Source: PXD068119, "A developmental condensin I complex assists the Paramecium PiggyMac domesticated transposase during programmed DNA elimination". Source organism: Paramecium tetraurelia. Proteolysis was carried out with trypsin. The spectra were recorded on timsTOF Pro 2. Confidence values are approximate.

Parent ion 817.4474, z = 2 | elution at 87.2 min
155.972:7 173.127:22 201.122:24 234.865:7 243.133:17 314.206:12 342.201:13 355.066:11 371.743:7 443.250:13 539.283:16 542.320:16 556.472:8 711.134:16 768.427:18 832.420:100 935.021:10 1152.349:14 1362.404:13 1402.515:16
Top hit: SILEVFIPEAGLAM[Oxidation]K (confidence 0.90)
Precursor error: +0.3 ppm
Neutral mass: 1632.880 Da
Residues the ladder does not order: S1-I2, F6-I7, P8-K15
Peak labels:
173.13	a2
201.12	b2
243.13	LE internal
314.21	b3
342.20	LEV internal
443.25	b4
539.28	PEAGLA internal
542.32	b5
768.43	y8-CH4SO
832.42	y8